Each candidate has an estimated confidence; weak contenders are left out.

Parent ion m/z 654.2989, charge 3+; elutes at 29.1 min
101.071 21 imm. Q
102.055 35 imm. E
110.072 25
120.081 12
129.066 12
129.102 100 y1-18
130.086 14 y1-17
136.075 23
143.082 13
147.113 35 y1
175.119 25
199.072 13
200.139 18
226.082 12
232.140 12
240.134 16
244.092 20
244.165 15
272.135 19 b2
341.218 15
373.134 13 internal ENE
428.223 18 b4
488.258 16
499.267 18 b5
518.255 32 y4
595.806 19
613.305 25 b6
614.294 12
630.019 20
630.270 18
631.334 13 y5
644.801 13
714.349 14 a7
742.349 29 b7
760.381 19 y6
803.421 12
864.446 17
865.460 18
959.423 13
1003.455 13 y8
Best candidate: RN(deam)GVANESENEEIDQQK 98%
Calculated mass: 1959.8770 Da | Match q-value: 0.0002 | Precursor neutral mass: 1959.875 Da | Residues whose order the peaks leave open: R1-N2, G3-V4, S8-E9, N10-E11, D14-Q16

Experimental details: Organism of origin: Drosophila melanogaster. Peptides were produced with trypsin as the protease. Precursors were fragmented using HCD; instrument: Q Exactive.